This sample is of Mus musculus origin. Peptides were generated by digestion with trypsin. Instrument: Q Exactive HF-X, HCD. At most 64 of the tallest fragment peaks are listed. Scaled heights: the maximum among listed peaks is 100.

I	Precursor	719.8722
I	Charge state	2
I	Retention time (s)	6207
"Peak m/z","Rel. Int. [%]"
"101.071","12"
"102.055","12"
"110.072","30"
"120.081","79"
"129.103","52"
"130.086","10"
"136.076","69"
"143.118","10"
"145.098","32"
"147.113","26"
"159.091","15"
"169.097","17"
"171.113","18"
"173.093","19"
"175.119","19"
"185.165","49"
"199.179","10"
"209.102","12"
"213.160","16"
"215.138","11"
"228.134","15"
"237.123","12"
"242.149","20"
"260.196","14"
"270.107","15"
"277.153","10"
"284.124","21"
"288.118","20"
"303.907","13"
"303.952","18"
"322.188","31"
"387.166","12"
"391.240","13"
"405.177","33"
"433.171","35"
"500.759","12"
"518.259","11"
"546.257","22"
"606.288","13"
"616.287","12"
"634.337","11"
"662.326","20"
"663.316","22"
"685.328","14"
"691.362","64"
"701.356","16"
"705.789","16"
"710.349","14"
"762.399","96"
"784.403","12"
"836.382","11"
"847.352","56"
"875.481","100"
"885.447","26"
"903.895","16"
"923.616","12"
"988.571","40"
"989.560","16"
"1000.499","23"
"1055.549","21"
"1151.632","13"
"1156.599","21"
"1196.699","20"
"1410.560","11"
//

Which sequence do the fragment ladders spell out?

A precursor at m/z 719.8722 with charge 2+ means a neutral mass of 1437.730 Da.

y series (read from the C-terminus; start 19.018, water plus a proton):
y1 147.113: +128.095 = K
y2 260.196: +113.083 = L/I
y3 391.240: +131.044 = M
y5 634.337: +243.097 = tentatively D + Q, or E + N, or G + W, order unknown
y6 691.362: +57.025 = G
y7 762.399: +71.037 = A
y8 875.481: +113.082 = L/I
y9 988.571: +113.090 = L/I
y10 1151.632: +163.061 = Y
Last y ion to whole peptide (MH+): 287.11 = an unread stretch

That gives {287.11}YLLAG{243.097}MLK; these steps do not settle the rest. Mass does not tell L from I, so L stands for either.

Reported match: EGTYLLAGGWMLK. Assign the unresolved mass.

Gap 287.11 -> EGT (287.112)
Gap 243.097 -> GW (243.101)
The whole peptide comes to 1437.733 Da, against 1437.730 measured.

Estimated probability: 0.99
What each peak is:
m/z 102.06: a1
m/z 129.10: y1-H2O
m/z 130.09: y1-NH3
m/z 136.08: immonium Y
m/z 147.11: y1
m/z 159.09: immonium W
m/z 242.15: internal LAG
m/z 260.20: y2
m/z 270.11: b3-H2O
m/z 288.12: b3
m/z 391.24: y3
m/z 433.17: b4-H2O
m/z 546.26: b5-H2O
m/z 634.34: y5
m/z 691.36: y6
m/z 762.40: y7
m/z 875.48: y8
m/z 988.57: y9
m/z 1151.63: y10
Apparently also in the isolation window: VALTGLTVAEYFR, charge 2, m/z 720.40; its peaks: b2 171.11, y1 175.12, y2 322.19, y5 685.33, y6 784.40, y7 885.45, y9 1055.55, y10 1156.60